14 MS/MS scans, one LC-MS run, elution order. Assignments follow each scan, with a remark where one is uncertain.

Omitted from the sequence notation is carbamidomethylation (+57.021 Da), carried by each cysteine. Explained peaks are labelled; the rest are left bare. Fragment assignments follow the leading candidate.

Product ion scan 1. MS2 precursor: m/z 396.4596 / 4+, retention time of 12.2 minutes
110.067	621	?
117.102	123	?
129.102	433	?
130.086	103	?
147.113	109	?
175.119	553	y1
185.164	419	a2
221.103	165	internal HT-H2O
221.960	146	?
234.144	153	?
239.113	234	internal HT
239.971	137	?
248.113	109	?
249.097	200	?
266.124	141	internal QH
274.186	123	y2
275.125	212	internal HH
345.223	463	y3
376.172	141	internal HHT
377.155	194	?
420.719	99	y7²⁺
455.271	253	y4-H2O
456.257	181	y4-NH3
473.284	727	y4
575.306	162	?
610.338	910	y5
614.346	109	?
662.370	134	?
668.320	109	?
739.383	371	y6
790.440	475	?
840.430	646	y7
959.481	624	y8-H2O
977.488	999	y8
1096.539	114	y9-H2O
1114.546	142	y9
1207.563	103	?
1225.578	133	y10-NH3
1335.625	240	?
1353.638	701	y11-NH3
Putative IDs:
1. IVQQHHTEHQAVR	99%

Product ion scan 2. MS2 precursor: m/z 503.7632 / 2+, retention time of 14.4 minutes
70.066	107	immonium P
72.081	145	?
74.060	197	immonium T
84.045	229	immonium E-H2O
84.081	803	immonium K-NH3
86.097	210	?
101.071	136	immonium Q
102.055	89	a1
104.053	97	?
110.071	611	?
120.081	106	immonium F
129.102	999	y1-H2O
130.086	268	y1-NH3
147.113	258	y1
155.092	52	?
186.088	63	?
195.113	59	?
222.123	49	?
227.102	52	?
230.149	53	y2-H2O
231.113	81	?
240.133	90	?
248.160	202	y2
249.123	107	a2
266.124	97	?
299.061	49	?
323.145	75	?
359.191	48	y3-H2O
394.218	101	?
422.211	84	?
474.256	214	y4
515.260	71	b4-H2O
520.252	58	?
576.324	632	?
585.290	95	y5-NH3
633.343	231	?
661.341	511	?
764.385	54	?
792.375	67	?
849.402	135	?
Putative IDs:
1. EFKQPETK	90%

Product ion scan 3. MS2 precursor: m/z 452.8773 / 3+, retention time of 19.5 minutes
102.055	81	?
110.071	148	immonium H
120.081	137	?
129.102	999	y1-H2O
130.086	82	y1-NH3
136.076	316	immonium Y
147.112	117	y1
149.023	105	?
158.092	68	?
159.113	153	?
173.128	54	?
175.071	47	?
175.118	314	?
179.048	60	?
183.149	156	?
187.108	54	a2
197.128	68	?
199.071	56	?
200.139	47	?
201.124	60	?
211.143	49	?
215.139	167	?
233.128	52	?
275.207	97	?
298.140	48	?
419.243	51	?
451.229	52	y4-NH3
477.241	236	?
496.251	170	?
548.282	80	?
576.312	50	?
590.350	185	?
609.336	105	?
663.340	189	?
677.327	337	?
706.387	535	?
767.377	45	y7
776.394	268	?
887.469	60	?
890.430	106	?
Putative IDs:
1. VDDPYANNPSHK	60%

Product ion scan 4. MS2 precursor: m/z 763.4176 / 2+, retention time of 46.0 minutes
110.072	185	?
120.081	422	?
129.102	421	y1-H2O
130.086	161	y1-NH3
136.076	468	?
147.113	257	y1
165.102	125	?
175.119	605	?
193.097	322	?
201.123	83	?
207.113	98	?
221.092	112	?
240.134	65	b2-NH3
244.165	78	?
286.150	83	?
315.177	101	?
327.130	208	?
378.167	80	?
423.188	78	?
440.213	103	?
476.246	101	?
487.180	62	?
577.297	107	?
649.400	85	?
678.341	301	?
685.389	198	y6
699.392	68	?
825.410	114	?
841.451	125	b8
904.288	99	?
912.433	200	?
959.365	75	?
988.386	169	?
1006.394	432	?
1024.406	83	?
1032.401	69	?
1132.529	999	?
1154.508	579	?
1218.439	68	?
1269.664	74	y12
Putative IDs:
1. KQANATNLPNDLVK	60%

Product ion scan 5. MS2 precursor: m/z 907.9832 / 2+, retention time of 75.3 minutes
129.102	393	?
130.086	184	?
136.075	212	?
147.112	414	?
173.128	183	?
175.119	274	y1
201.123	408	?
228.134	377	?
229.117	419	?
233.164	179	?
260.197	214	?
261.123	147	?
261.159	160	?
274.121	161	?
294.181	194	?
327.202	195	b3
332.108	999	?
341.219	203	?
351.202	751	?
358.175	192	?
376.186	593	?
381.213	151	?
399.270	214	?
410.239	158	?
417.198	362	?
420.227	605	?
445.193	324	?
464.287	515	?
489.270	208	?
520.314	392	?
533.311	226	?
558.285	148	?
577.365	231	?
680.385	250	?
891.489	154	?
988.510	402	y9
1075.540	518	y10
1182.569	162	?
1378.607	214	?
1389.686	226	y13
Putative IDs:
1. VVQVTNVSPSATSEQLR	90%

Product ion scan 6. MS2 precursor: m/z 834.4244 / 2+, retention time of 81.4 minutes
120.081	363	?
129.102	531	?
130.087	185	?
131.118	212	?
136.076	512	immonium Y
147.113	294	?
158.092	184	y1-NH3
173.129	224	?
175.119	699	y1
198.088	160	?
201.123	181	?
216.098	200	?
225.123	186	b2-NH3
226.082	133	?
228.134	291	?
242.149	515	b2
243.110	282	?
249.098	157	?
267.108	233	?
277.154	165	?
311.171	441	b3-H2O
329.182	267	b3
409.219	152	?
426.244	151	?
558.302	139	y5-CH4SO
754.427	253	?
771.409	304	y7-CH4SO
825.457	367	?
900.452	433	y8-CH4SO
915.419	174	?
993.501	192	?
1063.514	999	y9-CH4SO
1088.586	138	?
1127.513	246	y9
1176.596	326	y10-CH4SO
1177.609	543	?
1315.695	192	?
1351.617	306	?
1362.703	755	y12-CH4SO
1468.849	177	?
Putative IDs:
1. LQSVLYENVQATM[Oxidation]R	90%

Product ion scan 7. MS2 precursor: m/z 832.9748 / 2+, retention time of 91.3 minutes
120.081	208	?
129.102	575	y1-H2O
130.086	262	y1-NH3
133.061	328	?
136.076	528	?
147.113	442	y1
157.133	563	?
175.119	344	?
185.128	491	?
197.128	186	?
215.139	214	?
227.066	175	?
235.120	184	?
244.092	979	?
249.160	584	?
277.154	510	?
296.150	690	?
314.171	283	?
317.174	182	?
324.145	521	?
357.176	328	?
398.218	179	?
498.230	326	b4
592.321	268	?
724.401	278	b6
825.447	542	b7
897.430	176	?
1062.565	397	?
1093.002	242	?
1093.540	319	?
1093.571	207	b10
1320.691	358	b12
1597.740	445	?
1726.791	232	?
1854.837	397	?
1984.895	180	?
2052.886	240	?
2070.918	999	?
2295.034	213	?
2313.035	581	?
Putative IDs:
1. REPDIITPNGLNVVK	90%

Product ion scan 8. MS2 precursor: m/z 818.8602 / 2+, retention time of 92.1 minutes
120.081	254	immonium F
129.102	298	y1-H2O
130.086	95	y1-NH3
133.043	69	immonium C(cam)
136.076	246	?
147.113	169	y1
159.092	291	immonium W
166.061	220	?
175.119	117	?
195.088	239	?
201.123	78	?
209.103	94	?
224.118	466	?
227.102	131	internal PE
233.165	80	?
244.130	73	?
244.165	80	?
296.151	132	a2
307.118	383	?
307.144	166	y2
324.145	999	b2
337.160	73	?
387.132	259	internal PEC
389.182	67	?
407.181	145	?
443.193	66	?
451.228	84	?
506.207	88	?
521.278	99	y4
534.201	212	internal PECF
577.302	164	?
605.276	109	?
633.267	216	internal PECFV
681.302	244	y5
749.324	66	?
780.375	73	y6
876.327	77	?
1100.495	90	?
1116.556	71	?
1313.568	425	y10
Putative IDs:
1. WHPECFVCTICK	99%

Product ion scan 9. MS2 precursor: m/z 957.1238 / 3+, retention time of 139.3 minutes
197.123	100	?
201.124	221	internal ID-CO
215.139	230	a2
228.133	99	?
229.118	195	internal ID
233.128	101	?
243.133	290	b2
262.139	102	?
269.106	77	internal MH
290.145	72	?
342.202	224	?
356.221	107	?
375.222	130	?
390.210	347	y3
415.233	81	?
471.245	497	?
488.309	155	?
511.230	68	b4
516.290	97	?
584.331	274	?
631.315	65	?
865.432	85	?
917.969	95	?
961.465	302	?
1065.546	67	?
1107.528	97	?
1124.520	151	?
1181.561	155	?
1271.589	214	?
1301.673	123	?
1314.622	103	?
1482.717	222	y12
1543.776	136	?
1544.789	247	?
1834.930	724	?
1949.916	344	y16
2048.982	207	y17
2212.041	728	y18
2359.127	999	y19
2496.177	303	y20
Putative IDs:
1. EIMHFYVSHSRPEFFALCIDSQR	90%

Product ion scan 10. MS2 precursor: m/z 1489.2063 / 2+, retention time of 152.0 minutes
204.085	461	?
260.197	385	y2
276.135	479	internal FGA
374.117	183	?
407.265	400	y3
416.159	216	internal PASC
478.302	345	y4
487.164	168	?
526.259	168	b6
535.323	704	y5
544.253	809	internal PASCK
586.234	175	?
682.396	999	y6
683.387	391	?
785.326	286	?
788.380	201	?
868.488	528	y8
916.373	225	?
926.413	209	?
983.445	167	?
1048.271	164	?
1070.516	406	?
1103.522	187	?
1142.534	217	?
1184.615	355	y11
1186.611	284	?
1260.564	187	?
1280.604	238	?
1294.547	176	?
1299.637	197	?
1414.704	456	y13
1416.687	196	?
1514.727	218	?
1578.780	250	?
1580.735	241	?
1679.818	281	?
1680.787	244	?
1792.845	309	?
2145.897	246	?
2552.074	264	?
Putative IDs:
1. GNVPASCKEENLTYTEGCVSVFGAFLK	90%

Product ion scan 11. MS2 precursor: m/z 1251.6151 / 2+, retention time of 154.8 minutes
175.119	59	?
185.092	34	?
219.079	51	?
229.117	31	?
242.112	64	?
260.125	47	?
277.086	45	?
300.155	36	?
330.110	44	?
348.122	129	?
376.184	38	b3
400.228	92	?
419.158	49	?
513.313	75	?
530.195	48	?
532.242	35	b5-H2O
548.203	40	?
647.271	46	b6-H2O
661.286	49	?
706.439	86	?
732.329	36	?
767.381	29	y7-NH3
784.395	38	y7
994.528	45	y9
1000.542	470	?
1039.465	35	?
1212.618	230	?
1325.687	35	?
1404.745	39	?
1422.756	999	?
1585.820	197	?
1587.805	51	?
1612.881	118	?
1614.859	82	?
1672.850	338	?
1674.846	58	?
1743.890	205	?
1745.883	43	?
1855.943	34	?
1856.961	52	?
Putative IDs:
1. LFDSSDCTLLEINPISQDIHGK	60%

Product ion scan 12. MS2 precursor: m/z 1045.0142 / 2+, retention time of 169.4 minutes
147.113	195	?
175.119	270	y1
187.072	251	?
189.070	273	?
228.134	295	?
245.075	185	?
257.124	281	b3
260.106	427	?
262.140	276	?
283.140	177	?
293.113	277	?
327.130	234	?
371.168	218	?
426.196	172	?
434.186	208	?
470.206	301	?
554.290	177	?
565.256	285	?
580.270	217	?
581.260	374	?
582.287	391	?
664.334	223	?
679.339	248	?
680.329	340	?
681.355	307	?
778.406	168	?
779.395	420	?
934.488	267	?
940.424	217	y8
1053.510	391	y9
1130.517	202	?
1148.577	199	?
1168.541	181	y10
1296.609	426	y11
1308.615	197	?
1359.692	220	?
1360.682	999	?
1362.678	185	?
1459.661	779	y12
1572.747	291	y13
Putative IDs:
1. GQAFIIYQDIACATQAYR	90%

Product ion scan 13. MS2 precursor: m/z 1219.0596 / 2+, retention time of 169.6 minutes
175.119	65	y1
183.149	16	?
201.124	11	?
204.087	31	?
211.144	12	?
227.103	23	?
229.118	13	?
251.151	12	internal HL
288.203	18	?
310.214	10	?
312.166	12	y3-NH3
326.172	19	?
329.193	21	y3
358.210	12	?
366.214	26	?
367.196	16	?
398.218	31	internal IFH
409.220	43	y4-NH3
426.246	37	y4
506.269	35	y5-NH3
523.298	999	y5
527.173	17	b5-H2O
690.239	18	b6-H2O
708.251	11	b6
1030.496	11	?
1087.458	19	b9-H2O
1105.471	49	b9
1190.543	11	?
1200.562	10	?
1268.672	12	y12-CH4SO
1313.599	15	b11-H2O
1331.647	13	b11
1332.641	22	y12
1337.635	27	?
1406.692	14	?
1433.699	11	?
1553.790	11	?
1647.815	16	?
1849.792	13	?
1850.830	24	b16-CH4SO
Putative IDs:
1. EGNEDYIFHLLTGYM[Oxidation]DPPPGR	90%

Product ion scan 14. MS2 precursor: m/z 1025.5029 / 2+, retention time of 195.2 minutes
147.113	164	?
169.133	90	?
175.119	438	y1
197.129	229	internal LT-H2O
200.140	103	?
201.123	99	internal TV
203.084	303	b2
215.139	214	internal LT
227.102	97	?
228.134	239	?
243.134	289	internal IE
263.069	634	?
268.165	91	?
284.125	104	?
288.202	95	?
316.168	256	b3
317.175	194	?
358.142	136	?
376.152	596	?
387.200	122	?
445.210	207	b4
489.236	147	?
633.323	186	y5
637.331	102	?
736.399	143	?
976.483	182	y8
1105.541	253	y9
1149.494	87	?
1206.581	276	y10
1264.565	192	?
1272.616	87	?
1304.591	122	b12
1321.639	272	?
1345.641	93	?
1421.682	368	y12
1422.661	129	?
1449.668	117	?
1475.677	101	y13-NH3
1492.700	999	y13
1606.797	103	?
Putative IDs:
1. AMIEIATNTETELTVEER	99%

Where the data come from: The sample was taken from Schistosoma mansoni. Sample conditions: material: male head; time: adult, 45 days after mouse infection; sex: male. Digestion of the proteins employed trypsin.